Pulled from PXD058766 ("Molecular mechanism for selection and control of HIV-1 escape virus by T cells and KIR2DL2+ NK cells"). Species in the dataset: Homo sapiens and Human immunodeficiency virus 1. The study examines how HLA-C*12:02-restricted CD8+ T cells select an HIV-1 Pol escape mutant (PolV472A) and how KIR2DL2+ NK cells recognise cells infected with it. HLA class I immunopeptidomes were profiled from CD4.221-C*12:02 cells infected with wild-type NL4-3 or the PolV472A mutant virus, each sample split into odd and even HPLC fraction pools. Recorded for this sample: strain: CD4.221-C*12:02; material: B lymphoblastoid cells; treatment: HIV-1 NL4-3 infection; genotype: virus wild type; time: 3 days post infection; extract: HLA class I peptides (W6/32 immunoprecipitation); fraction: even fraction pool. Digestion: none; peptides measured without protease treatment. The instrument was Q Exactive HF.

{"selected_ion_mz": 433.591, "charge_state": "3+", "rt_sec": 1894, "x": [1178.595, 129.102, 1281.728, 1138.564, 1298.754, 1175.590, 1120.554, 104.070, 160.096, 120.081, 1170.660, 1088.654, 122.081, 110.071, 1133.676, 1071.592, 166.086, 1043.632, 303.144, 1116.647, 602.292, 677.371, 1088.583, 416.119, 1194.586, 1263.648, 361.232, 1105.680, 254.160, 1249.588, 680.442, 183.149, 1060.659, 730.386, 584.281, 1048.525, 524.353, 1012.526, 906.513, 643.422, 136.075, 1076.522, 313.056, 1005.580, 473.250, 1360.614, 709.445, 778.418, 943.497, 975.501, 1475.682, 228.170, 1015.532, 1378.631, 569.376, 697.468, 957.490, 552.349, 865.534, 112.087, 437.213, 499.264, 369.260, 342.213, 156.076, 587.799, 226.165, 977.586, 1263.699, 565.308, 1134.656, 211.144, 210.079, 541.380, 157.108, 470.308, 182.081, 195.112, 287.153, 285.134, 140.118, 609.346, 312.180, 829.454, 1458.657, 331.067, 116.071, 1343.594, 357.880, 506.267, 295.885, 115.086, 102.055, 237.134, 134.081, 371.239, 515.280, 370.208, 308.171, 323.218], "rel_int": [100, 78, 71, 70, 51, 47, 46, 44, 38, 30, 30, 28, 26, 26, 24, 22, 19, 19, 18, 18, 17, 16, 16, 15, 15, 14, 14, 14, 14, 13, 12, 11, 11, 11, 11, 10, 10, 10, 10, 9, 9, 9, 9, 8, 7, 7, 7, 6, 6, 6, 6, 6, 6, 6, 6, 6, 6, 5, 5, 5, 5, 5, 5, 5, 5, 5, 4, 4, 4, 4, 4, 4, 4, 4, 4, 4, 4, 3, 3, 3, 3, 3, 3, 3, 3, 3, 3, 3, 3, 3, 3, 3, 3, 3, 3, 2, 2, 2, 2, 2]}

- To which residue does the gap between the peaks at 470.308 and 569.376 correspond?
  Gap of 99.068 observed, consistent with residue mass 99.068 for valine (V).

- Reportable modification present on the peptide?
  No, none.

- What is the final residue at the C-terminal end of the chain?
  F, that is, phenylalanine.

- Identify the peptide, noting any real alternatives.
  KVKNVKEGIHF (confidence 99%)

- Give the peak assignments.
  {"prec": 1298.754, "Imm-F": 120.081, "y(10)": 1170.660, "Imm-H": 110.071, "b(10)": 1133.676, "y(9)": 1071.592, "y(1)": 166.086, "y(2)": 303.144, "b(10)-NH3": 1116.647, "y(5)": 602.292, "a(10)": 1105.680, "b(6)-NH3": 680.442, "y(6)": 730.386, "y(5)-H2O": 584.281, "y(4)": 473.250, "y(8)": 943.497, "b(2)": 228.170, "b(5)": 569.376, "b(6)": 697.468, "b(5)-NH3": 552.349, "int EGIH": 437.213, "int VKN": 342.213, "b(2)-NH3": 211.144, "a(5)": 541.380, "b(4)": 470.308, "y(2)-H2O": 285.134, "y(7)": 829.454, "Imm-E": 102.055, "int GIH": 308.171}

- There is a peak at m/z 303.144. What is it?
  The signal at m/z 303.144 is annotated y(2): the last 2 residues (HF), charge 1+.

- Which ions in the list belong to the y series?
  y1, y2, y4, y5, y6, y7, y8, y9 and y10.